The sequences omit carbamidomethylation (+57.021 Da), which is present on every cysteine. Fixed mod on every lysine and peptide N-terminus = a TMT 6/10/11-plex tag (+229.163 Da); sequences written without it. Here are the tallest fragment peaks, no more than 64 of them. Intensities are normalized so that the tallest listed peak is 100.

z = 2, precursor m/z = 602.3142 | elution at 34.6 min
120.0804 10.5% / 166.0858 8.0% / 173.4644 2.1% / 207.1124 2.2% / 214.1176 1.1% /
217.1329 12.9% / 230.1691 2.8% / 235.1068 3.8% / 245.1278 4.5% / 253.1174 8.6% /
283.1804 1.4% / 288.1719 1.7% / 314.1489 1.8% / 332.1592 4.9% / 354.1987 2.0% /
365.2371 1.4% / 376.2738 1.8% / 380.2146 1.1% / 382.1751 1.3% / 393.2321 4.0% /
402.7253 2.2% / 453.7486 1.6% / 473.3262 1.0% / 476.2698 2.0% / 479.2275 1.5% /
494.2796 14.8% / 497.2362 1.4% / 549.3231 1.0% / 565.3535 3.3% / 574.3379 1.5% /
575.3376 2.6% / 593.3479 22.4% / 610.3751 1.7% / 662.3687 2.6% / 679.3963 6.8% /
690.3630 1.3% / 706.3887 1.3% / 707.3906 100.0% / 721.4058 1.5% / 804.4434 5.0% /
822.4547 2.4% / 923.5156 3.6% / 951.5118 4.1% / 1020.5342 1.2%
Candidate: YTVNPFSF (confidence 99%)
Molecular formula: C56[13C]4H83N10[15N]O15; Calculated monoisotopic mass: 1202.6175 Da; Mass error: -3.0 ppm; Intensity explained: 89%; Bond coverage: 7 of 7; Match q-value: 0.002; Taxon: Chaetomium thermophilum; Observed mass: 1202.614 Da
Fragment assignments:
707.39 → b4
593.35 → b3
494.28 → b2
217.13 → internal PF-CO
120.08 → imm(F)
253.12 → y2
166.09 → y1
679.40 → a4
804.44 → b5
332.16 → internal PFS
245.13 → internal PF
951.51 → b6
393.23 → b1
235.11 → y2-H2O
923.52 → a6
565.35 → a3
230.17 → intact tag
575.34 → b3-H2O
476.27 → b2-H2O
314.15 → internal PFS-H2O
479.23 → y4-H2O
365.24 → a1
497.24 → y4
690.36 → b4-NH3
382.18 → y3-H2O
1020.53 → b7-H2O
214.12 → internal VN

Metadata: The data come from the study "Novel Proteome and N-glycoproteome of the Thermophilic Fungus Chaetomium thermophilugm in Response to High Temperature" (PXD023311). The sample was taken from Thermochaetoides thermophila. Conditions of this sample: strain: CGMCC 3.17990; material: mycelium; medium: CCM medium; time: 3 days growth; temperature: 30, 50 and 55 °C mixed in one TMT set; fraction: 18. Peptides were produced with trypsin as the protease. Fragmentation by HCD; spectra measured on Q Exactive Plus.